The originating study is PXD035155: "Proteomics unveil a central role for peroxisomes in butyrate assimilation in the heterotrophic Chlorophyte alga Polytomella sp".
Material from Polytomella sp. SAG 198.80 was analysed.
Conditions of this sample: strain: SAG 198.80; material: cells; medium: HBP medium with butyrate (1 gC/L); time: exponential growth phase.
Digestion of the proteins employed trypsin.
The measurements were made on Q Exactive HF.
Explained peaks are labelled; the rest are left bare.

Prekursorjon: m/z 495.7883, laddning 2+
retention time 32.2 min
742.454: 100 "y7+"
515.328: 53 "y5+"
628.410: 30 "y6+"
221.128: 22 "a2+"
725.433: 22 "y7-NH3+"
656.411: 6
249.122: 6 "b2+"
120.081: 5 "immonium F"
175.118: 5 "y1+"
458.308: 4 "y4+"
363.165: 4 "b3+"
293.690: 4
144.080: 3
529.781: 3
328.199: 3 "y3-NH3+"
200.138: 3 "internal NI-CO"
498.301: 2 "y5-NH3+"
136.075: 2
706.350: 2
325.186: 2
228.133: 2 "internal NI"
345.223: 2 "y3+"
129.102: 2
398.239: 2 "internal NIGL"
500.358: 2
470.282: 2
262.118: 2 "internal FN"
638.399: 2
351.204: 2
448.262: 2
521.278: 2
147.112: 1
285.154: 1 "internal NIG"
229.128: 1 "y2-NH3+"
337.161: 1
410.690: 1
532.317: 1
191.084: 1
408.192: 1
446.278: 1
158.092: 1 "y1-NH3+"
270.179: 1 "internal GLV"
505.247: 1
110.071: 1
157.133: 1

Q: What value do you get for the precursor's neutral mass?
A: In daltons, 989.562, from (m/z − 1.00728) × 2.

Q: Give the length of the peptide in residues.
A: A total of 9 residues.

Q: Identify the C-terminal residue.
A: It is arginine (R).

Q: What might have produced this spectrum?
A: TFNIGLVAR (prob. 99%)

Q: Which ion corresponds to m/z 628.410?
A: Ion: y6+. m/z: 628.410. Corresponds to the last 6 residues (IGLVAR), charge 1+.

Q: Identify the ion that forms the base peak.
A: Identity of m/z 742.454: y7+ - the last 7 residues (NIGLVAR), charge 1+.